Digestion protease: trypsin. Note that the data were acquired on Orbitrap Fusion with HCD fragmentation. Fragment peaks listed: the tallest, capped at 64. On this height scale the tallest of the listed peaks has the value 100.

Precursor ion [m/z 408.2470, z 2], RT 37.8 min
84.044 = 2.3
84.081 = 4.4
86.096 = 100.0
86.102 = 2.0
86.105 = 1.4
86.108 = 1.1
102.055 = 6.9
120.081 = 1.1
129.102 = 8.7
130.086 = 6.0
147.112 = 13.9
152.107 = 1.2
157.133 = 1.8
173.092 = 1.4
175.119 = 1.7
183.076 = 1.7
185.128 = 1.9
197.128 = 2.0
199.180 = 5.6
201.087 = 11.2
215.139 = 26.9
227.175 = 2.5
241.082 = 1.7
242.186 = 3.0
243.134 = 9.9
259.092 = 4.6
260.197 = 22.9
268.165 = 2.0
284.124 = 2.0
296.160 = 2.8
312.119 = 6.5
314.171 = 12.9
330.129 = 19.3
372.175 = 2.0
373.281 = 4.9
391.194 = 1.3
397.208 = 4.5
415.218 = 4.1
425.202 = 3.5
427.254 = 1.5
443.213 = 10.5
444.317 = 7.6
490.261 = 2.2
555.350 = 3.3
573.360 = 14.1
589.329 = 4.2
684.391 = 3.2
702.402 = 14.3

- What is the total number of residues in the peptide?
  Residue count: 7.

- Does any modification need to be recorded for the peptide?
  No modification to report.

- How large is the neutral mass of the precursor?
  The value is 814.479 Da, the product of (m/z − 1.00728) and 2.

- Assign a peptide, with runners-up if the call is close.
  LEEAIIK
Estimated confidence: 0.90
Lower-ranked matches: LEEALLK, probability 0.05
Mass alone cannot separate the I and L versions.

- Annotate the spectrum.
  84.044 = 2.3 imm(E-H2O)
84.081 = 4.4 imm(K-NH3)
86.096 = 100.0 imm(L/I)
86.102 = 2.0 n/a
86.105 = 1.4 n/a
86.108 = 1.1 n/a
102.055 = 6.9 imm(E)
120.081 = 1.1 n/a
129.102 = 8.7 y1-H2O
130.086 = 6.0 y1-NH3
147.112 = 13.9 y1
152.107 = 1.2 n/a
157.133 = 1.8 internal AI-CO
173.092 = 1.4 internal EA-CO
175.119 = 1.7 n/a
183.076 = 1.7 internal EA-H2O
185.128 = 1.9 internal AI
197.128 = 2.0 n/a
199.180 = 5.6 internal II-CO
201.087 = 11.2 internal EA
215.139 = 26.9 a2
227.175 = 2.5 internal II
241.082 = 1.7 internal EE-H2O
242.186 = 3.0 y2-H2O
243.134 = 9.9 b2
259.092 = 4.6 internal EE
260.197 = 22.9 y2
268.165 = 2.0 n/a
284.124 = 2.0 n/a
296.160 = 2.8 internal EAI-H2O
312.119 = 6.5 internal EEA-H2O
314.171 = 12.9 internal EAI
330.129 = 19.3 internal EEA
372.175 = 2.0 b3
373.281 = 4.9 y3
391.194 = 1.3 n/a
397.208 = 4.5 n/a
415.218 = 4.1 a4
425.202 = 3.5 b4-H2O
427.254 = 1.5 internal EAII
443.213 = 10.5 b4
444.317 = 7.6 y4
490.261 = 2.2 n/a
555.350 = 3.3 y5-H2O
573.360 = 14.1 y5
589.329 = 4.2 n/a
684.391 = 3.2 y6-H2O
702.402 = 14.3 y6

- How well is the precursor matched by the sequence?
  The error is -0.7 ppm relative to the theoretical m/z of 408.2473.